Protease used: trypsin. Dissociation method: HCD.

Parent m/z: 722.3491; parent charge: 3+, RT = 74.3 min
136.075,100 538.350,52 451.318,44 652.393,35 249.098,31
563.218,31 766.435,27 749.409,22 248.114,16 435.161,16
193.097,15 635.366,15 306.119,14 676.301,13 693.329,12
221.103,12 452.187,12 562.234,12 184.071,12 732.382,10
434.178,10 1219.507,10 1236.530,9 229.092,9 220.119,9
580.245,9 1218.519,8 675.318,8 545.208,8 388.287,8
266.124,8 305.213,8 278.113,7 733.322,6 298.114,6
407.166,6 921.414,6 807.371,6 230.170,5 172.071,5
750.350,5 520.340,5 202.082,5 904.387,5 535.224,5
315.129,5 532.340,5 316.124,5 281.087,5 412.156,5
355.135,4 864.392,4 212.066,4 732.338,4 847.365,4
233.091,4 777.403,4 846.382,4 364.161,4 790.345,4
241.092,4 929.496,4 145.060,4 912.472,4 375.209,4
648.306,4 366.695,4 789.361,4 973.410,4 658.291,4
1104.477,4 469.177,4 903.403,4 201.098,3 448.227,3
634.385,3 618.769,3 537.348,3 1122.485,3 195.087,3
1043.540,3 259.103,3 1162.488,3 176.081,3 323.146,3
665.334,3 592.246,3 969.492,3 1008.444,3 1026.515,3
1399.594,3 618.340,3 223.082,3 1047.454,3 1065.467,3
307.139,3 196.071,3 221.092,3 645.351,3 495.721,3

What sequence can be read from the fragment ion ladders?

The precursor at m/z 722.3491, charge 3+, has a neutral mass of 2164.025 Da.

y ions read from the C-terminal end; the starting point is water plus a proton (19.018):
y1 451.318: +432.300 = K(+304.21)
y2 538.350: +87.032 = S
y3 652.393: +114.043 = N
y4 766.435: +114.042 = N
y5 929.496: +163.061 = Y
y 1043.540: +114.044 = maybe N, or G + G
MH+ minus the last y ion: 1121.49 = an unassigned stretch

We read the b series from the N-terminus, starting from a proton (1.007):
b2 266.124: +265.117 = a gap that fits H + Q (order open)
b3 323.146: +57.022 = G
b4 452.187: +129.041 = E
b5 580.245: +128.058 = Q
b6 693.329: +113.084 = L/I
b7 750.350: +57.021 = G
b8 807.371: +57.021 = G
b9 864.392: +57.021 = G
b10 921.414: +57.022 = G
b11 1008.444: +87.030 = S
b12 1065.467: +57.023 = G
b13 1122.485: +57.018 = G
b 1236.530: +114.045 = maybe N, or G + G
b 1399.594: +163.064 = Y

Putting the steps together: [gap 265.117]GEQLGGGGSGG[gap 114.045]YNNSK[TMTpro]. This is not a full sequence. Read L as L or I.

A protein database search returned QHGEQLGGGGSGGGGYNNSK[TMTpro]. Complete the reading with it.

QH weighs 265.117, for the gap of 265.117.
GG weighs 114.043, for the gap of 114.045.
The peptide's calculated mass is 2164.022 Da.

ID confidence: confident, 99%
What each peak is: 136.075 is imm(Y); 145.060 is GS internal; 172.071 is GGG internal; 184.071 is NS-H2O internal; 193.097 is GY-CO internal; 195.087 is HG internal; 201.098 is NN-CO internal; 202.082 is NS internal; 221.092 is GY internal; 229.092 is NN internal; 248.114 is b2-H2O; 249.098 is b2-NH3; 259.103 is GGGS internal; 266.124 is b2; 278.113 is YN internal; 298.114 is NNS-H2O internal; 305.213 is cleaved tag; 306.119 is b3-NH3; 315.129 is GEQ internal; 316.124 is NNS internal; 323.146 is b3; 375.209 is y4-NH3++; 434.178 is b4-H2O; 435.161 is b4-NH3; 451.318 is y1; 452.187 is b4; 495.721 is b11-H2O++; 520.340 is y2-H2O; 538.350 is y2; 562.234 is b5-H2O; 563.218 is b5-NH3; 580.245 is b5; 618.769 is b15++; 634.385 is y3-H2O; 635.366 is y3-NH3; 652.393 is y3; 665.334 is a6; 675.318 is b6-H2O; 676.301 is b6-NH3; 693.329 is b6; 732.338 is b7-H2O; 733.322 is b7-NH3; 749.409 is y4-NH3; 750.350 is b7; 766.435 is y4; 789.361 is b8-H2O; 790.345 is b8-NH3; 807.371 is b8; 846.382 is b9-H2O; 847.365 is b9-NH3; 864.392 is b9; 903.403 is b10-H2O; 904.387 is b10-NH3; 912.472 is y5-NH3; 921.414 is b10; 929.496 is y5; 969.492 is y6-NH3; 1008.444 is b11; 1026.515 is y7-NH3; 1043.540 is y7; 1047.454 is b12-H2O; 1065.467 is b12; 1104.477 is b13-H2O; 1122.485 is b13; 1162.488 is b14-NH3; 1218.519 is b15-H2O; 1219.507 is b15-NH3; 1236.530 is b15; 1399.594 is b16